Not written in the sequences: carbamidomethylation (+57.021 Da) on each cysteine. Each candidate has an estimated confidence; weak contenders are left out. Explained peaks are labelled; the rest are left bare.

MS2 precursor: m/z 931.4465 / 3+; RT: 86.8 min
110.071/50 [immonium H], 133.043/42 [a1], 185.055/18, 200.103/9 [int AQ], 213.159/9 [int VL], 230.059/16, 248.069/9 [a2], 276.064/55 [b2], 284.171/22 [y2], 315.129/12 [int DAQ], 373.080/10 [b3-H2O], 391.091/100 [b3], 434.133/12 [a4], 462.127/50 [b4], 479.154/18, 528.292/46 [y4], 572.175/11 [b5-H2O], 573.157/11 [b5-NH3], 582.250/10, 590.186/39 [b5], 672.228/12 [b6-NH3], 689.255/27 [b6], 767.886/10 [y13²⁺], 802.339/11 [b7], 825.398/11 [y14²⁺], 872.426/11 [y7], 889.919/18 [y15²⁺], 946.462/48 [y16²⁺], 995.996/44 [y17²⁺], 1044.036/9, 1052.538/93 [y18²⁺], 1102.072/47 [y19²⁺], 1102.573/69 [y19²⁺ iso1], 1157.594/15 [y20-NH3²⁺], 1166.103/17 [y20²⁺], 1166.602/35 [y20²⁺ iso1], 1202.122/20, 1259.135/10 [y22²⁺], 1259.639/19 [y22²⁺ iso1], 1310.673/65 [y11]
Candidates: {"CDDAQVLVLEDSHPEVLSQEPFHK": 0.99}
Monoisotopic mass: 2791.3123 Da | Precursor error: +1.9 ppm | Share of listed intensity explained: 92% | Backbone bonds with an ion: 14 of 23 | From protein: Macrophage colony-stimulating factor 1 receptor (CSF1R, A0A9L0S2G1) | Taxon: Equus caballus | Stretches of unproven order: C1-D2, S12-H13, P14-L17, S18-E20, P21-F22, H23-K24

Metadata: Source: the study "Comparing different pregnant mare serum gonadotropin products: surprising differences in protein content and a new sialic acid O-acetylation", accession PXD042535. Organism: Equus caballus. Sample conditions: material: pregnant mare serum gonadotropin product; product: company D. Digestion enzyme: trypsin. Acquisition instrument: Q Exactive.